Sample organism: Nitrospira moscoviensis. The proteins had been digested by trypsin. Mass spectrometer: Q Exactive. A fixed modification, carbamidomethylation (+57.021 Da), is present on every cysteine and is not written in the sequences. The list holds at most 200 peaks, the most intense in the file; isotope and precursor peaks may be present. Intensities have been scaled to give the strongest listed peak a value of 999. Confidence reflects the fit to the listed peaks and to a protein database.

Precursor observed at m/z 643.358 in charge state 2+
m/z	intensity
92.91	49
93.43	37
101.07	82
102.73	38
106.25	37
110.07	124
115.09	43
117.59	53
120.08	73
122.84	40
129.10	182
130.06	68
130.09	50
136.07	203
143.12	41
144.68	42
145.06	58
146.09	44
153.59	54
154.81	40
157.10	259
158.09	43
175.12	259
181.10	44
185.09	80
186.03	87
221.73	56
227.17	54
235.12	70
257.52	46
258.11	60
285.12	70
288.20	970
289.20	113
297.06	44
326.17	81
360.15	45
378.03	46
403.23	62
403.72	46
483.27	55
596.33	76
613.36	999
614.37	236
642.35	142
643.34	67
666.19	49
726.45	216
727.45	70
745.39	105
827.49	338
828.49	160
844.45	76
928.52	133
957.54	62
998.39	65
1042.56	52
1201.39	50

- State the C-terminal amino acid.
  Arginine (R).

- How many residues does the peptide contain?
  12 residues.

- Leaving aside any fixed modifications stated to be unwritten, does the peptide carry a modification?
  No, nothing to report.

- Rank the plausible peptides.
  #1 VGSNTTIPLDLR | firm

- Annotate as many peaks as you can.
  129.10  a2
145.06  int(GS)
157.10  b2
158.09  y1-NH3
175.12  y1
288.20  y2
289.20  y2 isotope
326.17  int(PLD)
360.15  int(GSNT)
403.23  y3
596.33  y5-NH3
613.36  y5
614.37  y5 isotope
726.45  y6
827.49  y7
828.49  y7 isotope

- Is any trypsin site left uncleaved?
  Zero.

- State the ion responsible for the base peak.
  m/z 613.36 = y5; the last 5 residues (PLDLR), charge 1+.

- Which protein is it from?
  Acetoacetate metabolism regulatory protein AtoC (atoC, A0A0K2GEA7), residues 270 to 281.